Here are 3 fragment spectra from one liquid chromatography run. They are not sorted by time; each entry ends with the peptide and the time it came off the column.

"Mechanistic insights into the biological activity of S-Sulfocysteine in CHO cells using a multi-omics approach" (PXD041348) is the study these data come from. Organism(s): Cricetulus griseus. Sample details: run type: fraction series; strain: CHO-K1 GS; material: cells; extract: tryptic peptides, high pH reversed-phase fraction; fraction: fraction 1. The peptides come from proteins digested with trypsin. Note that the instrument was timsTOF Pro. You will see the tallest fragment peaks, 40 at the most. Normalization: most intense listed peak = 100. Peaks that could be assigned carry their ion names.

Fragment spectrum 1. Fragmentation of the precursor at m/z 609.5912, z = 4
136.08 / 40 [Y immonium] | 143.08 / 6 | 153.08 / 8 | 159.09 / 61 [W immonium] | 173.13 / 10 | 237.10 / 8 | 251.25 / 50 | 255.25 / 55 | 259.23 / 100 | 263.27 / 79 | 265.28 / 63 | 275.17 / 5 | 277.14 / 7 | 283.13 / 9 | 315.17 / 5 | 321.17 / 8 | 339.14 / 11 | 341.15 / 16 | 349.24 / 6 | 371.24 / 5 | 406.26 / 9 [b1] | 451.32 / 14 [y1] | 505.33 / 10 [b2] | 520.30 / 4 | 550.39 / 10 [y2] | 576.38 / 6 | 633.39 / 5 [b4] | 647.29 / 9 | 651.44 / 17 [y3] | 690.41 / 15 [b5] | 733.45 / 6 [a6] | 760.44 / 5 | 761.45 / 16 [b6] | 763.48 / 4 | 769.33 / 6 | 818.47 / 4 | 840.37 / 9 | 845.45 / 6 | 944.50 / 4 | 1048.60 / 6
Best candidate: [+304.2071]-TVAGGAWTYNTTSAVTVK[+304.2071]
Estimated confidence: 0.99
RT: 114.1 min

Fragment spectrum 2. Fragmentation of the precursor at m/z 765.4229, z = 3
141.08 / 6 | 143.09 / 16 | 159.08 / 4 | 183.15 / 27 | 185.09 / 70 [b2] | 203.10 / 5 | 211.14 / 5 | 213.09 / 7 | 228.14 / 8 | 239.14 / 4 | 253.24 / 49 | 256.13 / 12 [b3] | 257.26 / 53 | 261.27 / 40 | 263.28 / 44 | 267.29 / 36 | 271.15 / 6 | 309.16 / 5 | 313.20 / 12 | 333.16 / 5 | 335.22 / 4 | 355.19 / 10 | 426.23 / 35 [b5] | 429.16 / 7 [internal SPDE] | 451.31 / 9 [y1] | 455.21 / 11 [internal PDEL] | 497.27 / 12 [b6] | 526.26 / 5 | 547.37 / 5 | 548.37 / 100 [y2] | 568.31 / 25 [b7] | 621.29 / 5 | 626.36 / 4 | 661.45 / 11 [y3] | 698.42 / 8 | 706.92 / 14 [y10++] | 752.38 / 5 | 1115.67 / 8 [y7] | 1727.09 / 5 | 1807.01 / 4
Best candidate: [+42.0106]-AAAVAAAGAGEPLSPDELLPK[+304.2071]
Estimated confidence: 0.99
RT: 158.7 min

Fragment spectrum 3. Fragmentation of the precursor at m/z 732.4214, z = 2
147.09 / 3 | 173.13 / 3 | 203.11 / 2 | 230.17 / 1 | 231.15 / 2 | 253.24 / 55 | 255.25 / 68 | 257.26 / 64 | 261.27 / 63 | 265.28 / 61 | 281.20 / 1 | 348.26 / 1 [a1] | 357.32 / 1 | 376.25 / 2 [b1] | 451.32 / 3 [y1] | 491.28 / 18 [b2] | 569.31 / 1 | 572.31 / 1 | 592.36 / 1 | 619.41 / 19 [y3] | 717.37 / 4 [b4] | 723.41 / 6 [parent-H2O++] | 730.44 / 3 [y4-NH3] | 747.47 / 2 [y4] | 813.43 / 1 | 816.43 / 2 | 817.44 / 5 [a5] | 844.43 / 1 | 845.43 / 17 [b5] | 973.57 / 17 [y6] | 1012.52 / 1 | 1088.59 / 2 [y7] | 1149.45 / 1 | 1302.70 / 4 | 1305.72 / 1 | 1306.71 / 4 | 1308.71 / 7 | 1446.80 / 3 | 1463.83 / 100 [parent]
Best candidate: [+304.2071]-ADPEQPAK[+304.2071]
Estimated confidence: 0.98
RT: 55.8 min